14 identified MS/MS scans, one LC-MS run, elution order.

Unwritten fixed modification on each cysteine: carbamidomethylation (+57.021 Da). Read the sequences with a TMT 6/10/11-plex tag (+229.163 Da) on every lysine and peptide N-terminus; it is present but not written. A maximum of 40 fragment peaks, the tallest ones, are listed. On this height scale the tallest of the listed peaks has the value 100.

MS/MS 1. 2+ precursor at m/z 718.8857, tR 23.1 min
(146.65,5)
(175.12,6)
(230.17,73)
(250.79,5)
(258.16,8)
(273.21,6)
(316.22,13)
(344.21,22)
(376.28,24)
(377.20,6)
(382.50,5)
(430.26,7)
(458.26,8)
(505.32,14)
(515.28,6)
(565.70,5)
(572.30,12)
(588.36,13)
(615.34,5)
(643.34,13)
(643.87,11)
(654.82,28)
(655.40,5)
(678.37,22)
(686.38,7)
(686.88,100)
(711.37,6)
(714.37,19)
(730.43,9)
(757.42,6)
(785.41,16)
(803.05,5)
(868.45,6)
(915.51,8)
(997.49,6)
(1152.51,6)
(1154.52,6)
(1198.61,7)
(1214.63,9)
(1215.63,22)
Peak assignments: {"y1": 376.28, "y2": 505.32, "b1": 344.21, "b2": 458.26, "b3": 515.28, "b4": 572.30, "b5": 643.34, "b6": 714.37, "b7": 785.41, "y3-CH4SO": 588.36, "y5-CH4SO": 730.43, "y8-CH4SO": 915.51, "b8-CH4SO": 868.45, "b9-CH4SO": 997.49, "a1": 316.22, "a2": 430.26, "a5": 615.34, "a6": 686.38, "a7": 757.42, "precursor-CH4SO^2": 686.88, "intact tag": 230.17}
First choice: NNGGAAAM(+15.99)EK (99%)
Measured neutral mass: 1435.757 Da

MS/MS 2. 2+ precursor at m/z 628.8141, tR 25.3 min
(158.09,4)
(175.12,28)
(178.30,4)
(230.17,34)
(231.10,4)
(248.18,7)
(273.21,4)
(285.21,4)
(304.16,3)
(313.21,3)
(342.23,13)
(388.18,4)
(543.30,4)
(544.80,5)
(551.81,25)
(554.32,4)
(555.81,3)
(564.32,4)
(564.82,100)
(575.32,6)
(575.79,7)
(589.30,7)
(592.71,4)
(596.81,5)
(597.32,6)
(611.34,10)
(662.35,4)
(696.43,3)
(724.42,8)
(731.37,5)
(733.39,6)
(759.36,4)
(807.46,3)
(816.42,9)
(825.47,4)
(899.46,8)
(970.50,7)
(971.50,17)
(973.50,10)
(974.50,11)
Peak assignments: {"y1": 175.12, "y2": 304.16, "y5": 575.32, "y6": 662.35, "y7": 733.39, "y1-NH3": 158.09, "y3-NH3": 388.18, "y8-CH4SO": 816.42, "precursor-CH4SO^2": 596.81, "intact tag": 230.17, "precursor-CH4SO^2 M+1": 597.32}
First choice: M(+15.99)M(+15.99)ASGLTER (90%)
Measured neutral mass: 1255.614 Da

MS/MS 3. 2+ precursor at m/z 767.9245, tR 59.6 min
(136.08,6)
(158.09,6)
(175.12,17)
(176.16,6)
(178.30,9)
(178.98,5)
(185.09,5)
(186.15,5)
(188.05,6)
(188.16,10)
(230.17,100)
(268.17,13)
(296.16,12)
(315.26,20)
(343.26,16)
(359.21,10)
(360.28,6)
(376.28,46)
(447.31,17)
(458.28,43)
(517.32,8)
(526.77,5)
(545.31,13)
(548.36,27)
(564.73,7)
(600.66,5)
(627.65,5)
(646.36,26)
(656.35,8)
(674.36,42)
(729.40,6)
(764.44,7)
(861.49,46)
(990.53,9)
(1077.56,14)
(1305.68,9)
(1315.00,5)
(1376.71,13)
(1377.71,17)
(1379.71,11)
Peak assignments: {"y1": 376.28, "y2": 447.31, "y3": 548.36, "y5": 764.44, "y6": 861.49, "y7": 990.53, "y8": 1077.56, "b1": 343.26, "b2": 458.28, "b3": 545.31, "b4": 674.36, "b4-H2O": 656.35, "a1": 315.26, "a3": 517.32, "a4": 646.36, "int PS": 185.09, "intact tag": 230.17}
First choice: LDSEPSETAK (99%)
Measured neutral mass: 1533.834 Da

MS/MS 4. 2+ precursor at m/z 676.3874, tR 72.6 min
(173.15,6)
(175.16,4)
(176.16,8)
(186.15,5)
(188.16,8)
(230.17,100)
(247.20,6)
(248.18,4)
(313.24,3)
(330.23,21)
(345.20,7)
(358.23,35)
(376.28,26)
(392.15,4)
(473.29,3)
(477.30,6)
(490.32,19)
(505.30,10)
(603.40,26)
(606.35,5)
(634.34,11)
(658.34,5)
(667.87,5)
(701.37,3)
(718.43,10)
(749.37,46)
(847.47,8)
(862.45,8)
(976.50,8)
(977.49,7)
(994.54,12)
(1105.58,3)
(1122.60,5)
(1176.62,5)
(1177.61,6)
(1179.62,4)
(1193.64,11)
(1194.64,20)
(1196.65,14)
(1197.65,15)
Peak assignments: {"y1": 376.28, "b1": 345.20, "b4": 701.37, "b6": 976.50, "precursor-NH3^2": 667.87, "intact tag": 230.17}
First choice: DLNEQFK (90%)
Measured neutral mass: 1350.760 Da

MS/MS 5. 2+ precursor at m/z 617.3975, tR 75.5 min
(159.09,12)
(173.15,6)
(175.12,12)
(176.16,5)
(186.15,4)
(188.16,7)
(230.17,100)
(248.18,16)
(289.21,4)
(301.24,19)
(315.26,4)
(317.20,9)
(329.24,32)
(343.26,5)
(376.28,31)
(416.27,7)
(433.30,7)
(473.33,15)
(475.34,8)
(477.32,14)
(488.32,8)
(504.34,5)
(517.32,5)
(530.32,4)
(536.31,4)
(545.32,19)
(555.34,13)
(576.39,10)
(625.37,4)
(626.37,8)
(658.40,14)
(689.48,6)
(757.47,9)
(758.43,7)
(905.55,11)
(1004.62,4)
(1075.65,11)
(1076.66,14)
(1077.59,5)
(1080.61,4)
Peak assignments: {"y1": 376.28, "y2": 477.32, "y3": 576.39, "y4": 689.48, "y6": 905.55, "b1": 329.24, "b2": 416.27, "b3": 545.32, "b4": 658.40, "b5": 757.47, "a1": 301.24, "a3": 517.32, "intact tag": 230.17}
First choice: VSEIVTK (99%)
Measured neutral mass: 1232.780 Da

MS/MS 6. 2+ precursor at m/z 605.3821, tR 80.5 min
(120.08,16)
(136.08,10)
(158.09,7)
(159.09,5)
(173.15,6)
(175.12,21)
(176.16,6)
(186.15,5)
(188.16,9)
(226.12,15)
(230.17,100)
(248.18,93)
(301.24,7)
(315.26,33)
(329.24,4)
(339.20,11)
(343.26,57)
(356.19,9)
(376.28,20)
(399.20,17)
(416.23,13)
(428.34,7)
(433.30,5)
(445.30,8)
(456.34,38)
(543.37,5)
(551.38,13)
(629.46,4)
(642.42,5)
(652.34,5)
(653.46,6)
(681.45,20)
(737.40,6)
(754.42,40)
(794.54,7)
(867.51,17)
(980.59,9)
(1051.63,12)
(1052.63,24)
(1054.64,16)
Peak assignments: {"y1": 175.12, "y4": 416.23, "y7": 754.42, "y8": 867.51, "b1": 343.26, "b2": 456.34, "b4": 681.45, "b5": 794.54, "y1-NH3": 158.09, "y4-NH3": 399.20, "y7-NH3": 737.40, "a1": 315.26, "a2": 428.34, "a4": 653.46, "int LPQ": 339.20, "intact tag": 230.17}
First choice: LLPQLPSGR (99%)
Measured neutral mass: 1208.750 Da

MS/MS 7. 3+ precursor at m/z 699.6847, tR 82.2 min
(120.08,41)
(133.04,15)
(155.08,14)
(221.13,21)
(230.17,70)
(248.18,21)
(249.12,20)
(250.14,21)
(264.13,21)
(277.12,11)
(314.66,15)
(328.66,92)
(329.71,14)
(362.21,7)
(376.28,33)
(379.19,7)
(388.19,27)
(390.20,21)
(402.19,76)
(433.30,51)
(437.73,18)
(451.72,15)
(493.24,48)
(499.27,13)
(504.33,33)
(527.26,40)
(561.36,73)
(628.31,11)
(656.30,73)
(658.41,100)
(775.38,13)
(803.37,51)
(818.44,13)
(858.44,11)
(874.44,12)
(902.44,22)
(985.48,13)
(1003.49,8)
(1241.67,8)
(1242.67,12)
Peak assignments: {"y1": 376.28, "y2": 433.30, "y3": 504.33, "y4": 561.36, "y5": 658.41, "y5^2": 329.71, "y6": 818.44, "b1": 390.20, "b2": 527.26, "b2^2": 264.13, "b3": 656.30, "b3^2": 328.66, "b4": 803.37, "b4^2": 402.19, "b5": 902.44, "b5^2": 451.72, "b6": 1003.49, "b6-H2O": 985.48, "b6-H2O^2": 493.24, "a1": 362.21, "a2": 499.27, "a3": 628.31, "a4": 775.38, "a5": 874.44, "int PG": 155.08, "int TF-CO": 221.13, "int TF": 249.12, "int EF": 277.12, "F immonium": 120.08, "C(cam) immonium": 133.04, "intact tag": 230.17}
First choice: CHEFVTFECPGAGK (99%)
Measured neutral mass: 2096.032 Da

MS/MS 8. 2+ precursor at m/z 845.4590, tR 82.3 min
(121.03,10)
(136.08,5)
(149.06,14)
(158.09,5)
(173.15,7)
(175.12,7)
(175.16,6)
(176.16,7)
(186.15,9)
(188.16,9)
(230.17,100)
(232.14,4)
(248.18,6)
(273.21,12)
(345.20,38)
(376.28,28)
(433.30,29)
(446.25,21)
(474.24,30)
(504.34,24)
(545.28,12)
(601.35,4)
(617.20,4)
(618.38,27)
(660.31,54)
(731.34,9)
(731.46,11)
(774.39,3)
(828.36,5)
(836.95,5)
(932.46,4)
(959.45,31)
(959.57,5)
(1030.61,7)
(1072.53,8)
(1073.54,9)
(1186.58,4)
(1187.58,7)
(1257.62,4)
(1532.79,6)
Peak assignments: {"y1": 376.28, "y2": 433.30, "y3": 504.34, "y4": 618.38, "y5": 731.46, "y7": 959.57, "y8": 1030.61, "b1": 345.20, "b2": 474.24, "b3": 545.28, "b4": 660.31, "b5": 731.34, "b7": 959.45, "b8": 1072.53, "b9": 1186.58, "b10": 1257.62, "y4-NH3": 601.35, "b6-H2O": 828.36, "a2": 446.25, "intact tag": 230.17, "b8 M+1": 1073.54}
First choice: DEADADLINAGK (99%)
Measured neutral mass: 1688.903 Da

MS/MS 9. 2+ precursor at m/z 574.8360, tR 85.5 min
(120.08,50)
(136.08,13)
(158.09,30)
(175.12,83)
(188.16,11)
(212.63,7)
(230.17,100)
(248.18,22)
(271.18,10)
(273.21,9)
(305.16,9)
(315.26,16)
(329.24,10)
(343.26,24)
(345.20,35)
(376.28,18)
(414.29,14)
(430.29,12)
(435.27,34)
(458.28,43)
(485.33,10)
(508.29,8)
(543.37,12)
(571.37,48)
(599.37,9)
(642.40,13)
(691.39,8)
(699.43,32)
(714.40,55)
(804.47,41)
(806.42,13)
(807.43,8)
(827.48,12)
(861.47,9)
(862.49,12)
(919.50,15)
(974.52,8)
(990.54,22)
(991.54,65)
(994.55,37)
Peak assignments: {"y1": 175.12, "y3": 435.27, "y7": 806.42, "b1": 343.26, "b2": 414.29, "b3": 485.33, "b4": 599.37, "b5": 714.40, "b6": 861.47, "y1-NH3": 158.09, "y2-NH3": 271.18, "a1": 315.26, "F immonium": 120.08, "intact tag": 230.17}
First choice: LAANDFLR (99%)
Measured neutral mass: 1147.657 Da

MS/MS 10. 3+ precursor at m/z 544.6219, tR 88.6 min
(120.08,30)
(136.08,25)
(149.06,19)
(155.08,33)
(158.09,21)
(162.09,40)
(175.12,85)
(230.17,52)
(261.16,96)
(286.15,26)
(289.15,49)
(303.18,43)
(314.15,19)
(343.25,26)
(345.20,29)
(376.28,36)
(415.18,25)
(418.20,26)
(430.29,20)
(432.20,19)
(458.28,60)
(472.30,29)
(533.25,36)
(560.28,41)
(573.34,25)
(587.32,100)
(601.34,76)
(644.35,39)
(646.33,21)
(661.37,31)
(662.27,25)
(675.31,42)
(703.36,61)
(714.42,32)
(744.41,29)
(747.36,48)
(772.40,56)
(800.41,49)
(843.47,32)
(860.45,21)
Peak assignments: {"y1": 175.12, "y2": 303.18, "y6": 747.36, "y7": 860.45, "b1": 345.20, "b2": 458.28, "b3": 587.32, "b4": 644.35, "b5": 772.40, "y1-NH3": 158.09, "y2-NH3": 286.15, "a2": 430.29, "a5": 744.41, "intact tag": 230.17}
First choice: DLEGQLSDLEQR (99%)
Measured neutral mass: 1630.844 Da

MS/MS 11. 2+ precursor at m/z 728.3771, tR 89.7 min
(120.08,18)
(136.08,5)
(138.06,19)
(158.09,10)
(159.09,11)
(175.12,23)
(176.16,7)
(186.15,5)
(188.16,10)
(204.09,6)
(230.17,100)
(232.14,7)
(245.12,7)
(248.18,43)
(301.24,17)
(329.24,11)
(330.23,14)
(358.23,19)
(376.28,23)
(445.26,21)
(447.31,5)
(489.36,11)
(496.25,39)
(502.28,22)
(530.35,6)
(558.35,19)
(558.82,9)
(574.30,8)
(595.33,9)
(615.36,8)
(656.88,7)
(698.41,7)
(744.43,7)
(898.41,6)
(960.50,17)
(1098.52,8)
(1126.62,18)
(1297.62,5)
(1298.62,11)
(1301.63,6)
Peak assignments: {"y1": 175.12, "y4": 496.25, "y7": 898.41, "y9": 1098.52, "b1": 358.23, "b2": 445.26, "b3": 558.35, "b4": 744.43, "b6": 960.50, "y1-NH3": 158.09, "y2-NH3": 245.12, "a1": 330.23, "a3": 530.35, "F immonium": 120.08, "W immonium": 159.09, "intact tag": 230.17}
First choice: QSIWTDFSSR (99%)
Measured neutral mass: 1454.740 Da

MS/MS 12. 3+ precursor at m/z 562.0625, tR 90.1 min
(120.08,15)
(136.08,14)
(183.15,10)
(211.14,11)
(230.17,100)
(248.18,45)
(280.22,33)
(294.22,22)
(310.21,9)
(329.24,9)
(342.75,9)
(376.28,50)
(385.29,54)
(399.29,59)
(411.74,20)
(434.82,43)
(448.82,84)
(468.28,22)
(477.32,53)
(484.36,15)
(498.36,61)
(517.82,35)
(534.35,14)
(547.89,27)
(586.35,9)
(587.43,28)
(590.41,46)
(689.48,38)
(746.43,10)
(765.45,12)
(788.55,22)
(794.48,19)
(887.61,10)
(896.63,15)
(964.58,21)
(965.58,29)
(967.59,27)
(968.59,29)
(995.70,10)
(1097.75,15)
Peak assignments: {"y1": 376.28, "y2": 477.32, "y3": 590.41, "y4": 689.48, "y5": 788.55, "y6": 887.61, "y8": 1097.75, "b1": 587.43, "b1^2": 294.22, "b2^2": 342.75, "b3^2": 399.29, "b4": 896.63, "b4^2": 448.82, "b5": 995.70, "b5^2": 498.36, "b6^2": 547.89, "int PI-CO": 183.15, "int PI": 211.14, "int PIV": 310.21, "intact tag": 230.17}
First choice: KPIVVVLTK (99%)
Measured neutral mass: 1683.166 Da

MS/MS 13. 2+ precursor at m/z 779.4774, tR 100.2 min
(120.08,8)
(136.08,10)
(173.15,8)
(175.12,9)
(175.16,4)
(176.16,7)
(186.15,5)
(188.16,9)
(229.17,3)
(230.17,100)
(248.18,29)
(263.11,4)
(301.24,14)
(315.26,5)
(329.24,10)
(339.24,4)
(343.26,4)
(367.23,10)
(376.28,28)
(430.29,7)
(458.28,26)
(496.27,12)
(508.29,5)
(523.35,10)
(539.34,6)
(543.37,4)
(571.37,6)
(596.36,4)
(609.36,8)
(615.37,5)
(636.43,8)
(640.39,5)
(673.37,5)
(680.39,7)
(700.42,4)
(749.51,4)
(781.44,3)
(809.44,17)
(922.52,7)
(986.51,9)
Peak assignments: {"y1": 376.28, "y2": 523.35, "y3": 636.43, "y4": 749.51, "y8^2": 596.36, "b1": 367.23, "b2": 496.27, "b3": 609.36, "b4": 680.39, "b5": 809.44, "b6": 922.52, "a1": 339.24, "a5": 781.44, "F immonium": 120.08, "intact tag": 230.17}
First choice: HELAEIIFK (99%)
Measured neutral mass: 1556.940 Da

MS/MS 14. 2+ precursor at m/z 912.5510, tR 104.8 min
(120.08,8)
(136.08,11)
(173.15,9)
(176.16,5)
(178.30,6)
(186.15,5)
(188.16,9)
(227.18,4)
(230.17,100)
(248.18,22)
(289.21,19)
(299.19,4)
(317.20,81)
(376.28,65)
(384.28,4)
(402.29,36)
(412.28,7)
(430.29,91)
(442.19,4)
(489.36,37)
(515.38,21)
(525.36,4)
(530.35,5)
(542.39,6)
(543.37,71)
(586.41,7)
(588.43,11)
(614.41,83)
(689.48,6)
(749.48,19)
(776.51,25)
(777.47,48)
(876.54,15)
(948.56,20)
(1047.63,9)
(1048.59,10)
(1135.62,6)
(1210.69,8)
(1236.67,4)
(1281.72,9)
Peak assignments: {"y1": 376.28, "y2": 489.36, "y3": 588.43, "y4": 689.48, "y5": 776.51, "y7": 948.56, "y8": 1047.63, "y9": 1210.69, "y10": 1281.72, "b1": 317.20, "b2": 430.29, "b3": 543.37, "b4": 614.41, "b5": 777.47, "b6": 876.54, "b8": 1048.59, "b9": 1135.62, "b10": 1236.67, "b2-H2O": 412.28, "b3-H2O": 525.36, "a1": 289.21, "a2": 402.29, "a3": 515.38, "a4": 586.41, "a5": 749.48, "int LI": 227.18, "Y immonium": 136.08, "intact tag": 230.17}
First choice: SLIAYVGDSTVLK (99%)
Measured neutral mass: 1823.087 Da

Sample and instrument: The sample analysed here came from Mus musculus. Sample details: material: spinal cord, Triton X-100 insoluble fraction; extract: 0.5% Triton X-100 insoluble fraction. Proteins were proteolysed with trypsin. The measurements were made on Orbitrap Fusion Lumos.